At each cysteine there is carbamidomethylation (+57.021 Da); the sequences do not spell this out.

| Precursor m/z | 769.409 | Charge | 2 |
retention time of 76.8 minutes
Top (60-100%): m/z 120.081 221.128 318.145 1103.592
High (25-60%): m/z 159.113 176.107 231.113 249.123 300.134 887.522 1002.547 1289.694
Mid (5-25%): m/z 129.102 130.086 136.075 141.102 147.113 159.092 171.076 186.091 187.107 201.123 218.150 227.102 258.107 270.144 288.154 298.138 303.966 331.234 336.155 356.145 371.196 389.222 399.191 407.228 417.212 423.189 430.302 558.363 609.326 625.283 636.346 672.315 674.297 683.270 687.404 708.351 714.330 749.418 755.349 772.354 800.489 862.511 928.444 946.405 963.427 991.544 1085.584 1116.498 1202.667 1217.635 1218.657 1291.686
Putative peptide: FTSVTDSLEQVLAK - 0.99
Calculated mass: 1536.8035 Da
Bonds covered: 12 of 13
Protein match: Nebulin (Neb, A0A571BF58)
Measured neutral mass: 1536.803 Da
Annotated peaks: 120.081 (immonium F), 129.102 (y1-H2O+), 130.086 (y1-NH3+), 147.113 (y1+), 159.113 (internal SV-CO), 187.107 (internal SV), 201.123 (y2-NH3+), 218.150 (y2+), 221.128 (a2+), 231.113 (b2-H2O+), 249.123 (b2+), 258.107 (internal EQ), 270.144 (internal TSV-H2O), 288.154 (internal TSV), 318.145 (b3-H2O+), 331.234 (y3+), 336.155 (b3+), 371.196 (internal LEQ), 417.212 (b4-H2O+), 430.302 (y4+), 558.363 (y5+), 636.346 (y12-H2O++), 687.404 (y6+), 800.489 (y7+), 887.522 (y8+), 1002.547 (y9+), 1085.584 (y10-H2O+), 1103.592 (y10+), 1202.667 (y11+), 1289.694 (y12+)
Apparently also in the isolation window: WGEAGAEYVVESTGVFTTM(+15.99)EK [z=3] - 423.189 (y3+), 625.283 (y5+), 772.354 (y6+), 928.444 (y8+), 963.427 (b9+)

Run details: Source organism: Mus musculus. Peptides were produced with trypsin as the protease. For these measurements the instrument was Q Exactive HF and fragmentation was done by HCD.